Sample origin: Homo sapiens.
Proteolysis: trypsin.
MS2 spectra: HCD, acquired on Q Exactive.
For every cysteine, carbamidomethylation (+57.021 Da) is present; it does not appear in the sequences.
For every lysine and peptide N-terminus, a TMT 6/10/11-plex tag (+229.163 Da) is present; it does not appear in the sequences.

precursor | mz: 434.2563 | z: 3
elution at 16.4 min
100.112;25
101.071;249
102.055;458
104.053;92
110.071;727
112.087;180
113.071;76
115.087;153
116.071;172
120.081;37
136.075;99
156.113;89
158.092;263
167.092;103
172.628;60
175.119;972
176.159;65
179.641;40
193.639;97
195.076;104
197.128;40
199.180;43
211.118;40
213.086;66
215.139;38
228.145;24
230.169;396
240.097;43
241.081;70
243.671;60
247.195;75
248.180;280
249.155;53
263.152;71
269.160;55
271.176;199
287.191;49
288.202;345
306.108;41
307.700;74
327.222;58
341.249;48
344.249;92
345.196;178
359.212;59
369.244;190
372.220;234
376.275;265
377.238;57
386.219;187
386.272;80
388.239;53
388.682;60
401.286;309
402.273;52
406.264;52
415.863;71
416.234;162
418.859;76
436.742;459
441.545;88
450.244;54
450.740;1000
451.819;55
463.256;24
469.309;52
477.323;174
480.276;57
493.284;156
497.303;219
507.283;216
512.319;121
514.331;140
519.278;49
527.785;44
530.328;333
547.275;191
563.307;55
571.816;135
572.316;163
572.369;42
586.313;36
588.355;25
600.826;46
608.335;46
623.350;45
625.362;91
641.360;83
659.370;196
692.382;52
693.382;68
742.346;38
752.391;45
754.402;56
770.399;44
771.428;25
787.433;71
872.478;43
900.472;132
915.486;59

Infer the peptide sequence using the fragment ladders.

A precursor at m/z 434.2563 with charge 3+ means a neutral mass of 1299.747 Da.

y ions: C-terminus first, starting mass water plus a proton (19.018):
y1 175.119: +156.101 = R
y2 288.202: +113.083 = L/I
y3 401.286: +113.084 = L/I
y4 530.328: +129.042 = E
y5 659.370: +129.042 = E
y6 787.433: +128.063 = Q
y7 915.486: +128.053 = Q
Final y -> MH+: 385.27 = R with the terminal +229.16

b series (read from the N-terminus; start 1.007, a proton):
b1 386.272: +385.265 = R with the terminal +229.16
b2 514.331: +128.059 = Q
b4 771.428: +257.097 = a gap (could be A + W, or C(+57.02) + P, or E + Q, in either order)
b5 900.472: +129.044 = E
From the final b ion to the whole peptide (MH+ minus water): 382.27 = an unresolved gap

The spectrum is assigned to RQQEEILR, calculated mass 1299.746 Da. These steps cannot tell L from I.

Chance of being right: 99%
Fragment ions: Q immonium = 101.071, E immonium = 102.055, R-NH3 immonium = 112.087, y1-NH3 = 158.092, y1 = 175.119, b1^2+ = 193.639, tag ion = 230.169, b2-NH3^2+ = 249.155, y2-NH3 = 271.176, y2 = 288.202, b4^2+ = 386.219, b1 = 386.272, y3 = 401.286, b5^2+ = 450.740, b2-NH3 = 497.303, b6^2+ = 507.283, y4-H2O = 512.319, b2 = 514.331, y4 = 530.328, b3-NH3 = 625.362, y5-H2O = 641.360, y5 = 659.370, b4-NH3 = 754.402, y6-NH3 = 770.399, b4 = 771.428, y6 = 787.433, a5 = 872.478, b5 = 900.472, y7 = 915.486